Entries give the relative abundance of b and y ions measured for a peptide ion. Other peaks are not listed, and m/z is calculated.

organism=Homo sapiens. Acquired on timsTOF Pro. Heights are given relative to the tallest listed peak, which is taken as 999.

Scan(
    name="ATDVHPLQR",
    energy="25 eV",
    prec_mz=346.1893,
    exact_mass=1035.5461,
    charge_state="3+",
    mz=[416.2616,513.3143,749.4417,650.3733,303.1775],
    intensity=[999,661,661,353,315],
    assignment=["y3","y4","y6","y5","y2"]
)

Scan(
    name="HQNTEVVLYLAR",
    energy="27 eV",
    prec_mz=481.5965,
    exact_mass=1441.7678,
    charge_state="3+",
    mz=[522.3035,709.3264,734.4559,635.3875,359.2401,481.2154,610.2580,266.1248,808.3948,380.1677,921.4789,833.5244],
    intensity=[999,803,596,576,537,509,501,392,345,310,282,168],
    assignment=["y4","b6","y6","y5","y3","b4","b5","b2","b7","b3","b8","y7"]
)

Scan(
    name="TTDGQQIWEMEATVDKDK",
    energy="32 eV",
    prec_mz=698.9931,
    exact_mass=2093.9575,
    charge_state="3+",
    mz=[676.3135,503.2096,390.2347,631.2682,388.7111,1190.5146,946.9384,997.4622,889.4249,705.3777,604.3301,583.2739,744.3522,505.2617,1165.5405,796.8849,1036.4979,1059.4741,776.4149,930.4316,732.8556,905.4575],
    intensity=[999,865,738,723,663,611,604,559,522,507,447,440,432,418,418,410,268,268,216,171,157,82],
    assignment=["y11++","b5","y3","b6","y7++","b10","y16++","y17++","y15++","y6","y5","y10++","b7","y4","y10","y13++","y9","b9","y7","b8","y12++","y8"]
)

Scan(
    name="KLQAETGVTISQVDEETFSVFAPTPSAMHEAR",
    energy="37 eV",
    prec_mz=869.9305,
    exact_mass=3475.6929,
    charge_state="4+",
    mz=[564.8166,500.2375,928.5098,464.7585,874.9249,1003.9675,657.8166,1314.6260,1061.4810,643.2980,449.7136,824.4011,988.9942,628.8459,800.4149,898.4200,939.4462,1111.0151,548.7639,1275.1025,707.3508,714.3351,750.8668,671.3723,1096.5204,414.2347,728.3937,915.4600,999.4677,570.3246,864.9362,1175.0444,375.1987,584.2824,678.3801,441.2820,512.2576,1128.6260,1218.5604,1041.5939,801.3672,827.4622,1167.5575,1256.6844],
    intensity=[999,636,546,518,510,489,481,457,453,449,424,424,424,400,391,391,391,387,379,375,371,367,359,351,347,334,326,326,322,306,302,298,290,290,281,273,249,249,241,220,212,188,188,143],
    assignment=["b11++","y9++","b9","b9++","y16++","y18++","y12++","y12","y19++","y5","y8++","y15++","b18++","b12++","b15++","y8","y17++","y20++","y10++","y23++","y13++","y6","y14++","b6","y10","b8++","b7","b17++","y9","b5","b16++","y21++","y3","y11++","b13++","b4","y4","b11","y22++","b10","y7","b8","y11","b12"]
)

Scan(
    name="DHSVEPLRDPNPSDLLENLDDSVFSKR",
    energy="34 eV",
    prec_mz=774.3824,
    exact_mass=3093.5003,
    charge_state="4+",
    mz=[537.3143,340.1252,655.3228,477.2380,1186.5537,253.0931,439.1936,630.8020,838.4418,778.3730,1023.5106,953.4687,533.7800,836.8999,957.9633,525.2542,636.3828,711.8648,722.8444,723.4148,768.4069,1260.5967,568.2361,1014.9847,1180.5957,917.9627,390.2459,893.4420,780.3578,590.8015],
    intensity=[999,884,860,827,827,778,745,729,729,712,688,679,663,655,606,598,598,581,581,581,540,532,483,475,475,467,450,344,98,74],
    assignment=["y4","b3","y11++","y8++","b21++","b2","b4","b11++","y7","b7","y18++","y8","y9++","b15++","b17++","b9++","y5","y12++","b13++","y6","y13++","b11","b5","b18++","y10","y16++","y3","b16++","b14++","y10++"]
)

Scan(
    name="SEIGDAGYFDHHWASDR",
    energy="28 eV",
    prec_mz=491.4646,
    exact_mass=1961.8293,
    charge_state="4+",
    mz=[585.7574,771.3533,731.3184,512.2232,454.7097,817.3426,908.4122,448.2150,634.2944,387.1874,386.1803,667.2891,695.7998,377.1779,1170.5076,1023.4391,758.3180,290.1459],
    intensity=[999,739,666,641,539,514,475,465,460,407,401,387,387,304,215,211,162,103],
    assignment=["y9++","y6","y12++","y8++","y7++","y14++","y7","y4","y5","b4","y6++","y10++","y11++","y3","y9","y8","b13++","y2"]
)

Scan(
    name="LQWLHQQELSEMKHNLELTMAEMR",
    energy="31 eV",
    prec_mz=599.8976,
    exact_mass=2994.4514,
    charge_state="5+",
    mz=[506.2391,851.4114,403.7190,588.8116,637.2796,604.2941,532.2696,632.3276,306.1594,435.2020,678.3722,242.1499,1176.6160,738.3273,1063.5320,547.2726],
    intensity=[999,945,937,820,820,758,687,660,598,589,589,580,535,437,366,294],
    assignment=["y4","y7","b6++","b9++","y5","y10++","b8++","b10++","y2","y3","b5","b2","b9","y6","b8","y9++"]
)

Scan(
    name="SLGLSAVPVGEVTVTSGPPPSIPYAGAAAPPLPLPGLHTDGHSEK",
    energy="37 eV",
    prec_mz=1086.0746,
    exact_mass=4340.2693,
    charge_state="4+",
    mz=[918.9838,883.4652,1205.1317,258.1448,363.1874,1466.2537,847.9467,628.3665,1297.1741,371.2289,589.2834,1566.3116,672.2947,881.5091,1394.2268,824.4876,1148.5897,1516.7775,694.3519,529.2980,1109.6201,458.2609,1080.5068,1554.8374],
    intensity=[999,727,676,661,610,610,573,558,514,500,485,382,353,345,345,338,316,316,294,257,220,213,154,132],
    assignment=["y18++","y17++","y24++","b3","y3","y30++","y16++","b7","y26++","b4","y11++","y32++","y6","b10","y28++","b9","y23++","y31++","y13++","b6","b12","b5","y10","b17"]
)

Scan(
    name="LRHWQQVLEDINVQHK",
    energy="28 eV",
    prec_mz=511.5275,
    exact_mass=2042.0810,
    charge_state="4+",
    mz=[474.7617,653.3386,531.3038,284.1717,425.2276,407.2514,361.1983,625.3416,948.5162,511.2987,412.2303,849.4478,880.4656,853.4526,721.3893,595.8251,593.3307],
    intensity=[999,932,733,690,605,581,460,448,400,388,381,369,345,321,272,236,218],
    assignment=["b7++","b10++","b8++","y2","b6++","b3","b5++","y5","b7","y4","y3","b6","b14++","y7","b5","b9++","b4"]
)

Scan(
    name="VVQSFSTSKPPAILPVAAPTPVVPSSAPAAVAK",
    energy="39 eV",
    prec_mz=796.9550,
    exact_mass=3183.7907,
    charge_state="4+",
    mz=[898.4993,449.7533,414.2347,671.8719,776.9403,627.3824,801.4465,499.2875,861.9931,997.5677,1455.8206,836.4149,556.3453,714.4145],
    intensity=[999,744,700,700,554,539,510,445,408,379,321,284,226,160],
    assignment=["y10","y10++","b4","b13++","b15++","y7","y9","y11++","b17++","y11","b14","b8","y6","y8"]
)

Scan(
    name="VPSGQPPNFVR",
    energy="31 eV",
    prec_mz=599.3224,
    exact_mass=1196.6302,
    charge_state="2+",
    mz=[729.4042,632.3515,469.2405,566.2933,341.1819,284.1605,914.4843,274.1874,535.2987,1001.5163,1098.5691],
    intensity=[999,526,447,384,368,352,352,326,300,294,126],
    assignment=["y6","y5","b5","b6","b4","b3","y8","y2","y4","y9","y10"]
)

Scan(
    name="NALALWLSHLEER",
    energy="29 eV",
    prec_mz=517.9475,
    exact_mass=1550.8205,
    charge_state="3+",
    mz=[370.2085,535.2749,442.2352,304.1616,433.2041,591.8170,683.3471,627.3355,299.1714,385.6932,683.8775,546.2882,883.4632,1069.5425,770.3792],
    intensity=[999,982,909,843,794,770,753,712,590,573,573,540,410,401,311],
    assignment=["b4","y8++","y7++","y2","y3","y9++","y5","y10++","b3","y6++","y11++","y4","y7","y8","y6"]
)

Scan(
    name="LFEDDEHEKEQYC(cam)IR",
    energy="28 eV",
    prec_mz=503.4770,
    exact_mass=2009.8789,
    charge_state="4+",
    mz=[572.2513,753.8357,306.1521,631.8010,696.3223,448.2337,875.8705,811.3492,611.2970,996.4931,739.3556,868.3982],
    intensity=[999,894,705,636,636,559,559,524,440,419,300,154],
    assignment=["b9++","y11++","y4++","y9++","y10++","y3","y13++","y12++","y4","y7","y5","y6"]
)